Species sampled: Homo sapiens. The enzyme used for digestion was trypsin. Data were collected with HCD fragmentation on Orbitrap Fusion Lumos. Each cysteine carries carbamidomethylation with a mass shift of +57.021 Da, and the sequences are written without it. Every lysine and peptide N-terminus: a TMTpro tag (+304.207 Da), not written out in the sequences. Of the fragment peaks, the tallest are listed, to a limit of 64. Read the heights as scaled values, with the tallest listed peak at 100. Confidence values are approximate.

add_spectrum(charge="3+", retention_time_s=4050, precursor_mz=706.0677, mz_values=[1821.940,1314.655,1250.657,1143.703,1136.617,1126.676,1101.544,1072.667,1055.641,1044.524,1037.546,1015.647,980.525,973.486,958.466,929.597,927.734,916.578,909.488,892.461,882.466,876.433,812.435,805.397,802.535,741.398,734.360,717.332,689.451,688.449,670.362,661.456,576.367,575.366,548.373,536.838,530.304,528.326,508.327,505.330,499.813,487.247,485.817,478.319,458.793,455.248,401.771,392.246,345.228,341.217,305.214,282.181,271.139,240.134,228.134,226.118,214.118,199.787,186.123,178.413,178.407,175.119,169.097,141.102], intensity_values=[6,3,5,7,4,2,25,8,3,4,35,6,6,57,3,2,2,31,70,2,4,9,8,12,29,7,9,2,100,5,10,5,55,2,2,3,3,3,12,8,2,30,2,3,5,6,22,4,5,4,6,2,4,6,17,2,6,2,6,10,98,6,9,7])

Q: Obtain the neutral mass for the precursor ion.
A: Computed: 2115.181 Da. Method: (m/z − 1.00728) × 3.

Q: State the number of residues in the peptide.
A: 19 residues long.

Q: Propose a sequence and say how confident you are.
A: SLAILNVGAPAAGM(ox)NAAVR
Conf.: high

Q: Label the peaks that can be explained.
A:
m/z 175.119: y1+
m/z 530.304: y5+
m/z 734.360: y7+
m/z 805.397: y8+
m/z 876.433: y9+
m/z 973.486: y10+
m/z 487.247: y10++
m/z 1044.524: y11+
m/z 1101.544: y12+
m/z 1314.655: y14+
m/z 392.246: b1+
m/z 505.330: b2+
m/z 576.367: b3+
m/z 689.451: b4+
m/z 802.535: b5+
m/z 916.578: b6+
m/z 1015.647: b7+
m/z 1072.667: b8+
m/z 1143.703: b9+
m/z 670.362: y7-CH4SO+
m/z 717.332: y7-NH3+
m/z 741.398: y8-CH4SO+
m/z 812.435: y9-CH4SO+
m/z 909.488: y10-CH4SO+
m/z 455.248: y10-CH4SO++
m/z 980.525: y11-CH4SO+
m/z 1037.546: y12-CH4SO+
m/z 1136.617: y13-CH4SO+
m/z 1250.657: y14-CH4SO+
m/z 1055.641: b8-NH3+
m/z 1126.676: b9-NH3+
m/z 548.373: a3+
m/z 661.456: a4+
m/z 141.102: internal AP-CO
m/z 169.097: internal AP
m/z 186.123: internal NV-CO
m/z 214.118: internal NV
m/z 226.118: internal GAP
m/z 228.134: internal LN
m/z 240.134: internal APA
m/z 271.139: internal NVG
m/z 341.217: internal ILN
m/z 305.214: tag ion